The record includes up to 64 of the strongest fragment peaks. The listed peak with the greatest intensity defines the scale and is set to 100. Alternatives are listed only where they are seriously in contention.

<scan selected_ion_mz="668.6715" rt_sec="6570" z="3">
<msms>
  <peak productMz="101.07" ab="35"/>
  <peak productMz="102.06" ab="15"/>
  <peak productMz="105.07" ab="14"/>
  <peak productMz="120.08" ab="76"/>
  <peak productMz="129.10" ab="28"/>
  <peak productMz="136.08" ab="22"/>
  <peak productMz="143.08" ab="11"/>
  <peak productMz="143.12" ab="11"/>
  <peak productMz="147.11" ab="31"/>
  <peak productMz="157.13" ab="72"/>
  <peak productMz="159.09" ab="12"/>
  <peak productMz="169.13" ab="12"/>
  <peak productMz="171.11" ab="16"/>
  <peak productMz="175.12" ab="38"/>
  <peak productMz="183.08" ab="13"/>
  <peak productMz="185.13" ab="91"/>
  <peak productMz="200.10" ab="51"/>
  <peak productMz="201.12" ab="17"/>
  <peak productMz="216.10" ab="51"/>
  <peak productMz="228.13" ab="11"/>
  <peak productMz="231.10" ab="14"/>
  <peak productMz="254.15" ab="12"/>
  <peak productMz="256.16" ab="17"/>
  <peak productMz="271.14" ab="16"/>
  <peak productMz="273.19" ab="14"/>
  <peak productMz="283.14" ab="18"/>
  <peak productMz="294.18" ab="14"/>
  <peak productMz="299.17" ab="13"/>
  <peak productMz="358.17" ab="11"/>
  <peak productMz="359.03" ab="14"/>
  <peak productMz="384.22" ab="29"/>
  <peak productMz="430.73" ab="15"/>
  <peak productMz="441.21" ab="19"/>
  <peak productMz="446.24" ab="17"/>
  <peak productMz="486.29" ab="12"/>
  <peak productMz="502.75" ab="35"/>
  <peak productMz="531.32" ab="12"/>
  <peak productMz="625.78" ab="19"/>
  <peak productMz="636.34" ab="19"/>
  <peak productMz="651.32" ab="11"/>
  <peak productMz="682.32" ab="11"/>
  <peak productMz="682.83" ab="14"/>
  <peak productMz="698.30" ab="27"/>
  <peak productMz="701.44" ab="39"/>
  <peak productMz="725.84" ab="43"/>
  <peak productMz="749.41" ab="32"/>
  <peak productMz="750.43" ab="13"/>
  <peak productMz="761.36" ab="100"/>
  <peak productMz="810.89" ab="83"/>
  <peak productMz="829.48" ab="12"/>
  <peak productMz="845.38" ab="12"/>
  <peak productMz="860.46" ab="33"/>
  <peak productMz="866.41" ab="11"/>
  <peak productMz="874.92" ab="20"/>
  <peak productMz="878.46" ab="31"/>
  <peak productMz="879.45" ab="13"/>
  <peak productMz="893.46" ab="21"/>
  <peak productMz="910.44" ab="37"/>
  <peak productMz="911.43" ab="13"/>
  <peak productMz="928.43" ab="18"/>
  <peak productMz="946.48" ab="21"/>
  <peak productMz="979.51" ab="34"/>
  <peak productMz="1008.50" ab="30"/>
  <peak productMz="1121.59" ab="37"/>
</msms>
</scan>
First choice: LAAQVASLMDGMAALDRDR
Reliability: confident, 99%
Other contenders: none
Modifications: none | Molecular formula: C82H142N26O28S2 | Theoretical neutral mass: 2002.9928 Da | Intensity explained: 42% | Precursor neutral mass: 2002.993 Da
Assigned peaks: 175.12 y_1, 446.24 y_3, 502.75 y_9^2, 625.78 y_11^2, 682.32 y_12^2, 725.84 y_13^2, 761.36 y_14^2, 810.89 y_15^2, 874.92 y_16^2, 910.44 y_17^2, 185.13 b_2, 256.16 b_3, 384.22 b_4, 866.41 y_16-NH3^2, 157.13 a_2, 271.14 internal-AAQ, 299.17 internal-AQV, 101.07 imm Q, 682.83 y_12^2 13C

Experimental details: The proteins were cleaved with trypsin. The measurements used Orbitrap Exploris 480 as the mass spectrometer and HCD for fragmentation.